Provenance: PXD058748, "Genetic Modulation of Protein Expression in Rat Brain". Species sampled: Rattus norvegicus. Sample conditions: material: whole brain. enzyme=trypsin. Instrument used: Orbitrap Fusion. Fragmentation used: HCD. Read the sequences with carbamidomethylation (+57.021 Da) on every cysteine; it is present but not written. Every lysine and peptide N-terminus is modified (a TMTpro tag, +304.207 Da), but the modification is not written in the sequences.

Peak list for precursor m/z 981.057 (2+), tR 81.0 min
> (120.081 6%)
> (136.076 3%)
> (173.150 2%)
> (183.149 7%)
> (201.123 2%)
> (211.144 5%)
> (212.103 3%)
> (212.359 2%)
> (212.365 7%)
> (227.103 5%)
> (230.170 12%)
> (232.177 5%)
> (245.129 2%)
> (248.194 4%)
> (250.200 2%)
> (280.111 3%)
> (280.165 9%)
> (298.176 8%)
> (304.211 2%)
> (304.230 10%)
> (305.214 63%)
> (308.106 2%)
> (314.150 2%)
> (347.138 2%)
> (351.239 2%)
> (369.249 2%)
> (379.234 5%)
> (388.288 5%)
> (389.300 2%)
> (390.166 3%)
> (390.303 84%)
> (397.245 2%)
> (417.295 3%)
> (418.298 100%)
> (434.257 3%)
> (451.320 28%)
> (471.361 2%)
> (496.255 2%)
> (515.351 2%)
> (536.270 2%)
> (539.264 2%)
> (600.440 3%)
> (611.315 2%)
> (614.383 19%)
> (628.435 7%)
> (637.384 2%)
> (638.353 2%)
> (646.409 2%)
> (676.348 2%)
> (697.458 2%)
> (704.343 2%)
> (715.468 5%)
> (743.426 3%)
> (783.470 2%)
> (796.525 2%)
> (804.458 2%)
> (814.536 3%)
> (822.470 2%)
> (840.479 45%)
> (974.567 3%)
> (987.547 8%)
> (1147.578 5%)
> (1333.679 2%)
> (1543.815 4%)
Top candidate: IPLSVCFPEYK
Probability correct: 99%
Monoisotopic mass: 1960.0989 Da; Explained intensity: 83%; Cleavages seen: 10 of 10; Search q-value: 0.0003; Protein: Guanine nucleotide-binding protein G(z) subunit alpha (Gnaz, P19627); Residues: 282-292
Ions assigned:
451.320 → y1
614.383 → y2
743.426 → y3
840.479 → y4
987.547 → y5
1147.578 → y6
1333.679 → y8
1543.815 → y10
418.298 → b1
515.351 → b2
628.435 → b3
715.468 → b4
814.536 → b5
974.567 → b6
822.470 → y4-18
697.458 → b4-18
796.525 → b5-18
390.303 → a1
600.440 → a3
183.149 → int PL-28
201.123 → int LS
211.144 → int PL
227.103 → int PE
245.129 → int FP
280.111 → int CF-28
280.165 → int PLS-18
298.176 → int PLS
308.106 → int CF
347.138 → int SVC
390.166 → int PEY
397.245 → int PLSV
704.343 → int PLSVCF
120.081 → immonium F
136.076 → immonium Y
305.214 → cleaved tag